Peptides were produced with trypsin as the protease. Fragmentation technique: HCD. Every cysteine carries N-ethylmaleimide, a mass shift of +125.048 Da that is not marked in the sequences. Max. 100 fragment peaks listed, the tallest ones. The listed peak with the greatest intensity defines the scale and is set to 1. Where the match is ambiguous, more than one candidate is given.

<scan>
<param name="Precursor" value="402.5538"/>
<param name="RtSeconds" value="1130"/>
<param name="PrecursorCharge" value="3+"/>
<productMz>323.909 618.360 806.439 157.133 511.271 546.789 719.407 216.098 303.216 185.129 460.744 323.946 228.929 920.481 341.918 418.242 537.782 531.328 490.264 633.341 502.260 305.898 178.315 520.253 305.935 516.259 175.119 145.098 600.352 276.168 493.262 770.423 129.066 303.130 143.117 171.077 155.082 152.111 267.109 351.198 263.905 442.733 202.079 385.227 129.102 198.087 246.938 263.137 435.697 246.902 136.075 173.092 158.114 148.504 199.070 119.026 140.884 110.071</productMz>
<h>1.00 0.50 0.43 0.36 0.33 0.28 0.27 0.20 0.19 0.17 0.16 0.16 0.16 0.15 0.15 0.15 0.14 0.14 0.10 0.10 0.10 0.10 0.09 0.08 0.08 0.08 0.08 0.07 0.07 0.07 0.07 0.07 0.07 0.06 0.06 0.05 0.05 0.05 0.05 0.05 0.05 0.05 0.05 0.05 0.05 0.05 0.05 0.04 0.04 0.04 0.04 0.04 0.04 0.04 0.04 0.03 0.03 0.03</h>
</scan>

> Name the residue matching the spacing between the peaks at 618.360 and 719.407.
Observed 101.047, residue mass 101.048, matched to threonine (T).

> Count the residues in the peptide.
Its length is 11 residues.

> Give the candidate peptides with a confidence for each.
LATNSTSLDRK
Certainty: near certain

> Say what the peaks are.
- y1-18, 129.102
- int(AT-28), 145.098
- y2^2+, 152.111
- int(AT-18), 155.082
- a2, 157.133
- int(AT), 173.092
- b2, 185.129
- int(TN-18), 198.087
- int(TN), 216.098
- int(TNS), 303.130
- y2, 303.216
- y6-18^2+, 351.198
- y3, 418.242
- y8^2+, 460.744
- y9-18^2+, 502.260
- y9^2+, 511.271
- y4, 531.328
- y10-18^2+, 537.782
- y10^2+, 546.789
- y5-18, 600.352
- y5, 618.360
- y6, 719.407
- y7, 806.439
- y8, 920.481